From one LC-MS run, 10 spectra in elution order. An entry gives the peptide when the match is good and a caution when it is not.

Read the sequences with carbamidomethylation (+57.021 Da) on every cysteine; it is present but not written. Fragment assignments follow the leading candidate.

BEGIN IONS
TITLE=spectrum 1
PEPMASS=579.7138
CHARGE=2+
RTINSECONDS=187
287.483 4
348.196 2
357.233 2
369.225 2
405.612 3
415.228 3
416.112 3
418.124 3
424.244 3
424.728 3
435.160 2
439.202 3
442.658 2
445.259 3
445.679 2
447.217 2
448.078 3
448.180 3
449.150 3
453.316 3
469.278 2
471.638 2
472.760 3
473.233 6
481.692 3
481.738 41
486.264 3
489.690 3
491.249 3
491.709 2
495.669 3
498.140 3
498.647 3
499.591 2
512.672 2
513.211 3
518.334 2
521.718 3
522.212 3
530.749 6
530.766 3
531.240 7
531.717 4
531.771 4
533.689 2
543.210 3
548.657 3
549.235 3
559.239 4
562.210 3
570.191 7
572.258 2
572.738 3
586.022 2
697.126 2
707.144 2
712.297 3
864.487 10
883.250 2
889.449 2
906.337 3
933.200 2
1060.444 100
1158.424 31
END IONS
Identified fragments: no assignments
First choice: no peptide assigned

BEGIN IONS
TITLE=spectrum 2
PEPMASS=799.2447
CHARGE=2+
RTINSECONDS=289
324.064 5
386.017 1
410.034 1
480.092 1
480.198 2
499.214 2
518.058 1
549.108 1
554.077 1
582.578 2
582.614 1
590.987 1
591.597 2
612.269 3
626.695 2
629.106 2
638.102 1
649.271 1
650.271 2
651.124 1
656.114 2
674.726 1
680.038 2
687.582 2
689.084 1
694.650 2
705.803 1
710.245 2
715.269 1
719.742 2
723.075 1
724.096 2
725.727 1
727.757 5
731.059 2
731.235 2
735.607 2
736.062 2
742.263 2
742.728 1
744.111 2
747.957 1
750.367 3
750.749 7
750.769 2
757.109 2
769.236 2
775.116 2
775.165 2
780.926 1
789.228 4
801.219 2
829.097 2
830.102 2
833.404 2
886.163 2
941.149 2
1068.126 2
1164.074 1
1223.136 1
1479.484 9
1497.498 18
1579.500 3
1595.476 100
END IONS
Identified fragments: no assignments
First choice: no confident match

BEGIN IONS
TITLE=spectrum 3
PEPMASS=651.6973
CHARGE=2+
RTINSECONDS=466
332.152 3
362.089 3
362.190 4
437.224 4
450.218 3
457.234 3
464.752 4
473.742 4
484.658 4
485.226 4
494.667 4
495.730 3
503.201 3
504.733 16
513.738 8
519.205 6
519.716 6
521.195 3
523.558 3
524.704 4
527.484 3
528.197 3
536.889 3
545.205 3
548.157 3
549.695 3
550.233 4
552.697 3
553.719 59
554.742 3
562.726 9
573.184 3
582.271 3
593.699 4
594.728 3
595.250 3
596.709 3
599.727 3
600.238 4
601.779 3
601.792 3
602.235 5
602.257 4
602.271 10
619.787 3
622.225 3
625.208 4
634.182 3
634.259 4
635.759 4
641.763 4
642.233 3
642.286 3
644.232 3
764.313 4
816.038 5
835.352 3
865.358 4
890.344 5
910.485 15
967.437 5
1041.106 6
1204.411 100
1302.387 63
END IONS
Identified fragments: no assignments
First choice: unidentified

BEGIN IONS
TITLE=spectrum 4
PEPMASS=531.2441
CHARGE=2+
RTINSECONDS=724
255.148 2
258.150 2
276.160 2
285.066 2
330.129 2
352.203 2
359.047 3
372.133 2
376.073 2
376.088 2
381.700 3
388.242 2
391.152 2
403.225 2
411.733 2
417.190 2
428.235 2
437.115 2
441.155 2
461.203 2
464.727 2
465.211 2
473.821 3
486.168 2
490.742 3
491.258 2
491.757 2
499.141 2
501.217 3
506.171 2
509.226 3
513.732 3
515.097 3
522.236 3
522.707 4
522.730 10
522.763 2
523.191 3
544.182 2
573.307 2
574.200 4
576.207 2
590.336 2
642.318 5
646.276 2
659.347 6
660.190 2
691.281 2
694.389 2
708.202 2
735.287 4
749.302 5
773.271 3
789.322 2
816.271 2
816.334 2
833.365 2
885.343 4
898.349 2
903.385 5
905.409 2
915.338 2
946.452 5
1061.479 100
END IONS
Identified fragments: 388.242: y3, 417.190: y6 2+, 464.727: y7-H2O 2+, 465.211: y7-NH3 2+, 522.236: prec-H2O 2+, 522.730: prec-NH3 2+, 573.307: y5-NH3, 590.336: y5, 816.334: y6-NH3, 833.365: y6, 946.452: y7, 1061.479: prec
First choice: DLY(+79.97)TTGRR - fair, 70%

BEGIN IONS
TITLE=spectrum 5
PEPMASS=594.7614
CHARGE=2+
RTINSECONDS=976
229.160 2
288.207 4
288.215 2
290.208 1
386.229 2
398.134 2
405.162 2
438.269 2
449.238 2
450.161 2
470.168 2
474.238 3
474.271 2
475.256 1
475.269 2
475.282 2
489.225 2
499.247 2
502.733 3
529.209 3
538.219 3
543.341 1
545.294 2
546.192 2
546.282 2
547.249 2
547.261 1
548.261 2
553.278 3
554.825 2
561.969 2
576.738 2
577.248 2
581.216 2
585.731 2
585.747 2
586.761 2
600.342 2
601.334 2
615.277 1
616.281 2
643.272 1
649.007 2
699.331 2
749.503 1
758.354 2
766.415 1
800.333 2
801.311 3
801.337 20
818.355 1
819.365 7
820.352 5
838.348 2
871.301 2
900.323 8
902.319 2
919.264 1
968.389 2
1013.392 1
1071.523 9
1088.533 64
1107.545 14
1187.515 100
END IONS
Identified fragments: no assignments
First choice: not identified

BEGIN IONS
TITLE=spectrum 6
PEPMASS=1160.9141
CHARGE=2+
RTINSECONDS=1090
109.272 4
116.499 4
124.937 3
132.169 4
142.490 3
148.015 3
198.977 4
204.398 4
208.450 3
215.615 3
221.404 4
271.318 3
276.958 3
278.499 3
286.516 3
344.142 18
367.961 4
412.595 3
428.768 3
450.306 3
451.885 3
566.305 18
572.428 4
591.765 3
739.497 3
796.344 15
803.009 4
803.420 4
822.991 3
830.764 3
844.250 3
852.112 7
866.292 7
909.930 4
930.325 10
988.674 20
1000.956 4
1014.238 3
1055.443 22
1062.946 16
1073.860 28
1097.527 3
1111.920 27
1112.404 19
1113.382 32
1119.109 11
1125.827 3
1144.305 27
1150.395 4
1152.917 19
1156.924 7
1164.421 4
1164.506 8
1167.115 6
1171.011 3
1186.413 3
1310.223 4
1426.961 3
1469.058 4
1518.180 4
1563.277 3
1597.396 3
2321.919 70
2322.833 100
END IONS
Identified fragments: no assignments
First choice: no reliable match

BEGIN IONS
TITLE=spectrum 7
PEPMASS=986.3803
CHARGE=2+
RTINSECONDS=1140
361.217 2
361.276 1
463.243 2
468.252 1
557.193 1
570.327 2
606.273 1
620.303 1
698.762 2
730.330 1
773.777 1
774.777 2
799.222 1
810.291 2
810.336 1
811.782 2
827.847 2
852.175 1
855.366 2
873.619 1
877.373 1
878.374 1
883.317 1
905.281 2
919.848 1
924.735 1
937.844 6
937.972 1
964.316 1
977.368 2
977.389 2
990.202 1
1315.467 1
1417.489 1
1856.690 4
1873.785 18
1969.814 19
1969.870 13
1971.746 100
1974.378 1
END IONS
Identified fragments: no assignments
First choice: no reliable match

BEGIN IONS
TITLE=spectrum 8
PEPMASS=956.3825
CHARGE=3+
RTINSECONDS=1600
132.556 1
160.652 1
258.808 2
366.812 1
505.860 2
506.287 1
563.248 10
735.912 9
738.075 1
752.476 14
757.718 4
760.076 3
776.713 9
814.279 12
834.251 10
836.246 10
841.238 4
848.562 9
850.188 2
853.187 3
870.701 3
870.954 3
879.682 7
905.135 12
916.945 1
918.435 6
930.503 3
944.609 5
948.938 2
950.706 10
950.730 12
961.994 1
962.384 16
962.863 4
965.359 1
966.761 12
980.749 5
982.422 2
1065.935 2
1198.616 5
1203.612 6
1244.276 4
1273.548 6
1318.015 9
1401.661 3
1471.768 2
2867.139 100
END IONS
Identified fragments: no assignments
First choice: unknown

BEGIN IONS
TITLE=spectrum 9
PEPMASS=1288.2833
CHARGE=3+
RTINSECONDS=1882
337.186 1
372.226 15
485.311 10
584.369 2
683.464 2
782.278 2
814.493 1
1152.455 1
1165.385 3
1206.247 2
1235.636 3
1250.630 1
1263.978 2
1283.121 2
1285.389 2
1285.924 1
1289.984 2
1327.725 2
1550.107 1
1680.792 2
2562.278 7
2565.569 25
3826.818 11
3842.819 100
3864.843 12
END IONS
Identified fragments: no assignments
First choice: no reliable match

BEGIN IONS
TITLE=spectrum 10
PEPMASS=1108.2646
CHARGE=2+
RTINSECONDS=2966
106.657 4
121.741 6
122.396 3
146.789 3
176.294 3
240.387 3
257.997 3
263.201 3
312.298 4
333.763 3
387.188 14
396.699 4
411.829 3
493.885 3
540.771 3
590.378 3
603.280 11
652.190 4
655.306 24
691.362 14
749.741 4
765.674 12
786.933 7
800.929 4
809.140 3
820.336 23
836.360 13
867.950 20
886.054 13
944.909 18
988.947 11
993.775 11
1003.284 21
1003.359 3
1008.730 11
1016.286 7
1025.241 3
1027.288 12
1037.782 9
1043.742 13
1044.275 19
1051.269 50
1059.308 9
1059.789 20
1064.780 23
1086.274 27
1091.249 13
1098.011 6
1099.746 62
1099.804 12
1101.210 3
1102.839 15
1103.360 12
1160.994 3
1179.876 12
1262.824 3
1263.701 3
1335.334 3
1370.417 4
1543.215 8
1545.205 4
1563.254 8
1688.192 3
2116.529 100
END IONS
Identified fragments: no assignments
First choice: no confident match

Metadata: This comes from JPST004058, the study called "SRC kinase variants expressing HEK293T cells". The sample was prepared from Homo sapiens. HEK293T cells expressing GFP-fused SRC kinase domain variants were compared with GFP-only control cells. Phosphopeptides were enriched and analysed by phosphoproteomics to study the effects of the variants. Experimental condition: strain: HEK293T; material: cell lysate; extract: TiO2 phosphopeptide enrichment. Protein digestion was performed with trypsin.